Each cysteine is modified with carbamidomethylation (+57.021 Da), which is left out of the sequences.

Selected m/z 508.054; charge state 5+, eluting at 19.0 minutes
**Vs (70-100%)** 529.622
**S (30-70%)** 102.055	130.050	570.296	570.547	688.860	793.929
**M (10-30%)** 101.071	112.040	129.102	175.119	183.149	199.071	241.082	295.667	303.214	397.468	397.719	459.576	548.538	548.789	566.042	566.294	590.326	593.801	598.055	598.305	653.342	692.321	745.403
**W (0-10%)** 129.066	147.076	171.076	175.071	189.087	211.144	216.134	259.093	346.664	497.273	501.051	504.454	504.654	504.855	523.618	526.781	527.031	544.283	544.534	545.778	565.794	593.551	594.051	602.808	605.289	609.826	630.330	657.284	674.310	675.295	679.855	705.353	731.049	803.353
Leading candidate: [Acetyl]-SESSSKSSQPLASKQEKDGTEKR
Certainty: 99%
Calculated mass: 2535.2413 Da | Intensity explained: 58% | Source protein: High mobility group protein HMG-I/HMG-Y (HMGA1, P17096)
Peak assignments: 175.119 y1+ | 303.214 y2+ | 590.326 y5+ | 295.667 y5++ | 705.353 y6+ | 545.778 y9++ | 609.826 y10++ | 653.342 y11++ | 688.860 y12++ | 459.576 y12+++ | 745.403 y13++ | 497.273 y13+++ | 793.929 y14++ | 529.622 y14+++ | 630.330 y17+++ | 731.049 y20+++ | 130.050 b1+ | 259.093 b2+ | 679.855 y12-H2O++ | 241.082 b2-H2O+ | 102.055 a1+ | 504.454 precursor-H2O^5 | 504.654 precursor-NH3^5 | 147.076 internal SS-CO | 175.071 internal SS | 183.149 internal PL-CO | 211.144 internal PL | 216.134 internal SK | 101.071 imm(Q) | 504.855 precursor-NH3^5 13C

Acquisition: Source organism: Homo sapiens. Experimental condition: strain: K562; material: nuclear fraction; extract: total protein; method: nanoLC-MS/MS Q Exactive Plus, data-dependent. Peptides were generated by digestion with trypsin. Tandem mass spectra were obtained by HCD.